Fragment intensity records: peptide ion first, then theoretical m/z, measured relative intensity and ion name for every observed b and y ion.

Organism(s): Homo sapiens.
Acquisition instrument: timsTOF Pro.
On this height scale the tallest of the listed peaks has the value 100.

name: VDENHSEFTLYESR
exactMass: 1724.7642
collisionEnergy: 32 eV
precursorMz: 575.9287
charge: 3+
MZ: [262.151, 334.174, 391.194, 554.257, 595.247, 634.799, 667.341, 691.820, 756.342, 768.389, 811.322, 813.855, 915.457, 958.390, 1044.500, 1131.532]
I: [71, 76, 70, 90, 24, 86, 49, 87, 78, 63, 54, 100, 84, 70, 42, 31]
ann: ["y2", "y5^2", "y3", "y4", "b5", "y10^2", "y5", "y11^2", "y12^2", "y6", "b7", "y13^2", "y7", "b8", "y8", "y9"]

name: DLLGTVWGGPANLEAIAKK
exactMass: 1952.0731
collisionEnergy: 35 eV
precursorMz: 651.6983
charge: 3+
MZ: [342.202, 346.245, 530.366, 584.838, 659.409, 772.493, 886.536, 957.573, 1054.625, 1111.647, 1168.668, 1354.748]
I: [69, 76, 81, 94, 62, 80, 100, 93, 25, 55, 65, 58]
ann: ["b3", "y3", "y5", "y12^2", "y6", "y7", "y8", "y9", "y10", "y11", "y12", "y13"]

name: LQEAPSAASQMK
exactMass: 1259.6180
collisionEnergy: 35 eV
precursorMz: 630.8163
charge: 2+
MZ: [242.150, 278.153, 371.193, 406.212, 564.281, 722.350, 819.403, 890.440, 1019.483]
I: [36, 100, 75, 27, 63, 35, 75, 41, 25]
ann: ["b2", "y2", "b3", "y3", "y5", "y7", "y8", "y9", "y10"]

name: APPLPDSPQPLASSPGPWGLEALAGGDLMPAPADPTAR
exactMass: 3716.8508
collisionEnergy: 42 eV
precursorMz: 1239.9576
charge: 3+
MZ: [444.257, 559.283, 591.314, 630.321, 678.346, 727.373, 798.410, 895.463, 903.457, 1000.510, 1026.504, 1103.552, 1113.594, 1180.589, 1184.631, 1358.695, 1359.681, 1439.695, 1621.793]
I: [7, 68, 100, 7, 50, 65, 54, 95, 42, 7, 30, 87, 58, 56, 57, 49, 78, 32, 7]
ann: ["y4", "y5", "b6", "y6", "b7", "y7", "y8", "y9", "b9", "b10", "y10", "y22^2", "b11", "y24^2", "b12", "b14", "y28^2", "y15", "y33^2"]

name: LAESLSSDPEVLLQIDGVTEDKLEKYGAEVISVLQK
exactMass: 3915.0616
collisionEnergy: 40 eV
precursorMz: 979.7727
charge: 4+
MZ: [388.255, 401.203, 487.324, 514.287, 574.356, 601.319, 687.440, 688.351, 803.378, 1043.609, 1128.542, 1161.115, 1338.229]
I: [50, 63, 100, 33, 53, 84, 32, 48, 50, 54, 28, 40, 13]
ann: ["y3", "b4", "y4", "b5", "y5", "b6", "y6", "b7", "b8", "y10", "b11", "y21^2", "y24^2"]

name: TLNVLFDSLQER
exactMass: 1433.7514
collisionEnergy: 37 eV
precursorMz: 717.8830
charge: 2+
MZ: [304.162, 329.182, 428.250, 432.220, 541.334, 545.304, 632.336, 747.363, 894.432, 1007.516, 1106.584, 1220.627]
I: [46, 48, 76, 61, 58, 47, 53, 16, 81, 100, 41, 46]
ann: ["y2", "b3", "b4", "y3", "b5", "y4", "y5", "y6", "y7", "y8", "y9", "y10"]

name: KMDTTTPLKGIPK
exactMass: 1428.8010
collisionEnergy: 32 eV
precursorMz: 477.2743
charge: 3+
MZ: [244.166, 375.170, 376.755, 414.271, 542.366, 577.265, 651.360, 655.450, 678.313, 752.503, 775.365, 853.551, 1055.646]
I: [68, 100, 92, 61, 55, 79, 25, 8, 57, 44, 45, 46, 57]
ann: ["y2", "b3", "y7^2", "y4", "y5", "b5", "y12^2", "y6", "b6", "y7", "b7", "y8", "y10"]

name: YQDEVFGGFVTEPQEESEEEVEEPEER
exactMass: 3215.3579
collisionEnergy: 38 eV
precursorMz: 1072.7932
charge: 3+
MZ: [433.204, 530.257, 536.199, 573.251, 635.267, 659.299, 745.810, 782.336, 788.342, 839.357, 887.411, 896.378, 922.887, 1016.453, 1037.932, 1043.447, 1142.515, 1145.496, 1189.511, 1243.563, 1274.538, 1372.606, 1490.613, 1619.656]
I: [53, 100, 38, 76, 69, 87, 61, 51, 51, 67, 25, 46, 65, 42, 74, 37, 47, 62, 34, 29, 17, 17, 27, 33]
ann: ["y3", "y4", "b4", "y9^2", "b5", "y5", "y12^2", "b6", "y6", "b7", "y7", "b8", "y15^2", "y8", "y17^2", "b9", "b10", "y9", "y20^2", "b11", "y10", "b12", "y12", "y13"]

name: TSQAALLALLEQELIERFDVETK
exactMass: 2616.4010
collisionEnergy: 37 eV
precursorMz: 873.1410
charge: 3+
MZ: [388.183, 874.957, 931.499, 967.017, 1023.511, 1023.560, 1080.102, 1151.139, 1258.684]
I: [55, 100, 63, 50, 20, 52, 63, 60, 17]
ann: ["b4", "y14^2", "y15^2", "y16^2", "y8", "y17^2", "y18^2", "y20^2", "y22^2"]